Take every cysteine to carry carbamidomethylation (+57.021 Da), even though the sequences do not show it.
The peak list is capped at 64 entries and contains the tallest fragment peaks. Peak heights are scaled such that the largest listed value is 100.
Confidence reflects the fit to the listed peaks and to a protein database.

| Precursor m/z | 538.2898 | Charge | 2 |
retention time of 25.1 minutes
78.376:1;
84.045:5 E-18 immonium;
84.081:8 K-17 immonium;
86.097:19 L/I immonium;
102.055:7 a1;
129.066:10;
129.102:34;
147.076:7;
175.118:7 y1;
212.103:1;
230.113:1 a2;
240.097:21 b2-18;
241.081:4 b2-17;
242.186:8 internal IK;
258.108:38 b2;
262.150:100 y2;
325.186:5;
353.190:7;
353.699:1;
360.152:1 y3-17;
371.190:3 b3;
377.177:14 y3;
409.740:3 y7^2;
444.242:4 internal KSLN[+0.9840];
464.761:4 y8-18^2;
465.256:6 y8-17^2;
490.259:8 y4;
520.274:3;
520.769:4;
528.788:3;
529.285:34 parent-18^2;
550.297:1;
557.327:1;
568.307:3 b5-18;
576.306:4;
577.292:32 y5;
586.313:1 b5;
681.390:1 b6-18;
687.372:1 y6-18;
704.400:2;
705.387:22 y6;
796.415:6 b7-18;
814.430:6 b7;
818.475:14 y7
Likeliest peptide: EQIKSLN[+0.9840]SR
Match confidence: very high, 99%
Formula: C44H78N14O17 | Share of listed intensity explained: 82% | Measured neutral mass: 1074.565 Da | Stretches of unproven order: E1-Q2

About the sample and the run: The specimen is from Homo sapiens. The enzyme used for digestion was trypsin. Spectra from Q Exactive, fragmentation method HCD.